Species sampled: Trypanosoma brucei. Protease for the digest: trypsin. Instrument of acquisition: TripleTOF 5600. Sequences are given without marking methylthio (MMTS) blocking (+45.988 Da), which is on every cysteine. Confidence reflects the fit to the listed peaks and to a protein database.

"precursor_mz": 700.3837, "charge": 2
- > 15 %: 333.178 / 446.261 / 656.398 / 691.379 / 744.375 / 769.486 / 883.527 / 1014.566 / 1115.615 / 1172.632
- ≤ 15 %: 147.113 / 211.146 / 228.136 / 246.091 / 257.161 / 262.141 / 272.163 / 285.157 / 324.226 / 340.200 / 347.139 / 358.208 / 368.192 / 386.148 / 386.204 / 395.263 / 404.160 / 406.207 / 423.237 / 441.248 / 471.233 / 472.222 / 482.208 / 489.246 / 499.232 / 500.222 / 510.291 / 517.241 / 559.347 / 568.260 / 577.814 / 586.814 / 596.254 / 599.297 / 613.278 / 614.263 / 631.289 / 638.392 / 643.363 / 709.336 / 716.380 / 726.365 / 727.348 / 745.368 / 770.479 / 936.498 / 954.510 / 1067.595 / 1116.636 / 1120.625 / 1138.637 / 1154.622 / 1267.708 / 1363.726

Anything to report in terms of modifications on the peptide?
No modifications to list.

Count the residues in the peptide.
14 amino acid residues.

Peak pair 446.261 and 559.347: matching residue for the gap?
Subtraction gives 113.086, which matches the residue mass of leucine or isoleucine (L/I) (113.084).

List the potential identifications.
GGLGTMNIPILADK
How sure: very high, 99%

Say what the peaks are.
y1 147.11, int IP 211.15, b3 228.14, int MN 246.09, a4 257.16, y2 262.14, int LGT 272.16, b4 285.16, int IPI 324.23, y3 333.18, int TMN 347.14, a5 358.21, b5-H2O 368.19, b5 386.20, int PILA 395.26, int GTMN 404.16, y4 446.26, a6 489.25, b6-H2O 499.23, int PILAD 510.29, b6 517.24, y5 559.35, y11-H2O++ 577.81, y11++ 586.81, b7-H2O 613.28, b7-NH3 614.26, b7 631.29, y6-H2O 638.39, y12++ 643.36, y6 656.40, parent-H2O++ 691.38, a8 716.38, b8-H2O 726.37, b8-NH3 727.35, b8 744.38, b8 isotope 745.37, y7 769.49, y7 isotope 770.48, y8 883.53, b10-H2O 936.50, b10 954.51, y9 1014.57, b11 1067.60, y10 1115.62, y10 isotope 1116.64, b12-H2O 1120.63, b12 1138.64, y11-H2O 1154.62, y11 1172.63, y12-H2O 1267.71